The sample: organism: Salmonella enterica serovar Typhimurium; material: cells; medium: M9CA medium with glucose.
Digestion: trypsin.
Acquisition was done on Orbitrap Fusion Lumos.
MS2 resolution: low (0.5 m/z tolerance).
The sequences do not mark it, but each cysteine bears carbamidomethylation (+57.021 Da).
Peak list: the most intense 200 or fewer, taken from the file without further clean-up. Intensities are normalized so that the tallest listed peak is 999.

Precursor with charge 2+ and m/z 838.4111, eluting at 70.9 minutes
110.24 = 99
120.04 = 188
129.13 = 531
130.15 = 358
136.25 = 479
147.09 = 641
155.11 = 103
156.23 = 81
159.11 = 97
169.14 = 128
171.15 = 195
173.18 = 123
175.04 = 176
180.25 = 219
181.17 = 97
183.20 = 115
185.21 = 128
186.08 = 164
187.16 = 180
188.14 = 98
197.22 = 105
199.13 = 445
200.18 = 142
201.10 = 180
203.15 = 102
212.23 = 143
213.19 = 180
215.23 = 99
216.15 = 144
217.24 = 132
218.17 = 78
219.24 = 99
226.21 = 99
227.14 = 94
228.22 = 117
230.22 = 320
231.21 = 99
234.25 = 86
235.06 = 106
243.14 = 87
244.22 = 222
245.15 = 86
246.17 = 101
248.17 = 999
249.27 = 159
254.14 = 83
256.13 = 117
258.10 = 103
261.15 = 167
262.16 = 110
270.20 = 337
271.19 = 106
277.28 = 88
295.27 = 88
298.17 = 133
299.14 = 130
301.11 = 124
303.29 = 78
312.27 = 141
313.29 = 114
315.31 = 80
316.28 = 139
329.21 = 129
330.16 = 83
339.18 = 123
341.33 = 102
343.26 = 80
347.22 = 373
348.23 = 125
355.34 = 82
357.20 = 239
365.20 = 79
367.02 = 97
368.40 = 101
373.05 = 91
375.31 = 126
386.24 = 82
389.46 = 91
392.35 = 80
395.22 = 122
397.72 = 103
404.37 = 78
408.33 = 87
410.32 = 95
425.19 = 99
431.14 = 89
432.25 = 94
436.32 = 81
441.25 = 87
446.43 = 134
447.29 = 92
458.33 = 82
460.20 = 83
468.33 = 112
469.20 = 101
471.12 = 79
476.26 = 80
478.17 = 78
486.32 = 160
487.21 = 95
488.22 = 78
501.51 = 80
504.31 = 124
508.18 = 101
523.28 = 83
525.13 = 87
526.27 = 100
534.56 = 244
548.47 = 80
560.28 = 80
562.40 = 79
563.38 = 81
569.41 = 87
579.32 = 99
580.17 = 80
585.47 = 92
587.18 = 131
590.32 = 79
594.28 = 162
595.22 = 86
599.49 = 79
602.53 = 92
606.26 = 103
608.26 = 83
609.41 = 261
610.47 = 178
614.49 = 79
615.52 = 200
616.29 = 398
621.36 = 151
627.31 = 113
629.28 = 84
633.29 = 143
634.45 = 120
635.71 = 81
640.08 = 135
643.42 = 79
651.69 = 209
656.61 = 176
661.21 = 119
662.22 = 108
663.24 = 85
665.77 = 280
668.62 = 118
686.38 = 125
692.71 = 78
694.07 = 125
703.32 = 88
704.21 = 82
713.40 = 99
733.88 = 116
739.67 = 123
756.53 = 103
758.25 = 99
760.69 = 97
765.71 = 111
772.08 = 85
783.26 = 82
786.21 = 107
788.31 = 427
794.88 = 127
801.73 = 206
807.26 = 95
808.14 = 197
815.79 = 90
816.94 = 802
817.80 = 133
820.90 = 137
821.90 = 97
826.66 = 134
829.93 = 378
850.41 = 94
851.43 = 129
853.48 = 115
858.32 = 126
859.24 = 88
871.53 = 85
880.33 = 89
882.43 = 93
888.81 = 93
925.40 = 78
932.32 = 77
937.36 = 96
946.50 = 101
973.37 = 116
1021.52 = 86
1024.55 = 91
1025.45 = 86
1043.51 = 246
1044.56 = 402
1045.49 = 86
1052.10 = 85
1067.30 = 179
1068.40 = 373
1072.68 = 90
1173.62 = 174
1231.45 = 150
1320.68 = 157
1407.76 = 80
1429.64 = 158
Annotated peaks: y1 = 147.09; y2 = 248.17; y3 = 347.22; y5 = 609.41; y8 = 946.50; y9 = 1043.51; y14^2 = 788.31; b2 = 199.13; b3 = 270.20; b4 = 357.20; b5 = 504.31; b6 = 633.29; y1-H2O = 129.13; b4-H2O = 339.18; b5-H2O = 486.32; a2 = 171.15; a5 = 476.26; a4 or y3-H2O = 329.21; Imm-F = 120.04; Imm-Y = 136.25
Possible sequences: {"TPASFEPSIDYVVTK with a sodium ion in place of a proton (+21.982 Da); the site is not settled": "90%"}
Observed mass: 1674.808 Da